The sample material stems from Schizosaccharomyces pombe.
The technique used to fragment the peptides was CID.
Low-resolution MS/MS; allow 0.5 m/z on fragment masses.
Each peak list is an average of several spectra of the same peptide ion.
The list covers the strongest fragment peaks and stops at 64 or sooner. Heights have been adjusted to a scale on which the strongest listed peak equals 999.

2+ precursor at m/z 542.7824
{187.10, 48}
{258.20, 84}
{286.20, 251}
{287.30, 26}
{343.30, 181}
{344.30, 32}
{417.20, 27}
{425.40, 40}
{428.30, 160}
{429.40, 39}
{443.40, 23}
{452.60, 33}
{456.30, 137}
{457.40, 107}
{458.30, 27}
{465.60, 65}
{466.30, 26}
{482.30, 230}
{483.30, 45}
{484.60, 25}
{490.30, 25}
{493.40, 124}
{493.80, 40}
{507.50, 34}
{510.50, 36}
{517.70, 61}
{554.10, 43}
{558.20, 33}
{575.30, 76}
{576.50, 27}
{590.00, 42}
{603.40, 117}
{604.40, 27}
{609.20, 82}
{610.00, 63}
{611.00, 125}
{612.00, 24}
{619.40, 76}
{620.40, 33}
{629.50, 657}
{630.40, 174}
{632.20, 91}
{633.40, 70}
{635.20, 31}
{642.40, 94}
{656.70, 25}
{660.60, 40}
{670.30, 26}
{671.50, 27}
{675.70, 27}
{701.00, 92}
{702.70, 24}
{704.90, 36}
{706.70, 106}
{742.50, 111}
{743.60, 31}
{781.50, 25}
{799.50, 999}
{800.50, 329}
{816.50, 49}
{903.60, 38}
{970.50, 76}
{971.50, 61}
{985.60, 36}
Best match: VWGLFGRSY
Conf.: almost certain, 99%
Elemental formula: C53H73N13O12 | Bonds covered: 8 of 8 | Organism: Schizosaccharomyces pombe
Interpreted peaks:
{187.10, 48} n/a
{258.20, 84} a2
{286.20, 251} b2
{287.30, 26} n/a
{343.30, 181} b3
{344.30, 32} n/a
{417.20, 27} n/a
{425.40, 40} y3
{428.30, 160} a4
{429.40, 39} n/a
{443.40, 23} n/a
{452.60, 33} n/a
{456.30, 137} b4
{457.40, 107} n/a
{458.30, 27} n/a
{465.60, 65} n/a
{466.30, 26} n/a
{482.30, 230} y4
{483.30, 45} y4 M+1
{484.60, 25} n/a
{490.30, 25} n/a
{493.40, 124} y8 2+
{493.80, 40} n/a
{507.50, 34} n/a
{510.50, 36} n/a
{517.70, 61} n/a
{554.10, 43} n/a
{558.20, 33} n/a
{575.30, 76} n/a
{576.50, 27} n/a
{590.00, 42} n/a
{603.40, 117} b5
{604.40, 27} b5 M+1
{609.20, 82} n/a
{610.00, 63} n/a
{611.00, 125} n/a
{612.00, 24} n/a
{619.40, 76} n/a
{620.40, 33} n/a
{629.50, 657} y5
{630.40, 174} y5 M+1
{632.20, 91} n/a
{633.40, 70} n/a
{635.20, 31} n/a
{642.40, 94} b6-H2O
{656.70, 25} n/a
{660.60, 40} n/a
{670.30, 26} n/a
{671.50, 27} n/a
{675.70, 27} n/a
{701.00, 92} n/a
{702.70, 24} n/a
{704.90, 36} n/a
{706.70, 106} n/a
{742.50, 111} y6
{743.60, 31} y6 M+1
{781.50, 25} y7-H2O
{799.50, 999} y7
{800.50, 329} y7 M+1
{816.50, 49} b7
{903.60, 38} b8
{970.50, 76} n/a
{971.50, 61} n/a
{985.60, 36} y8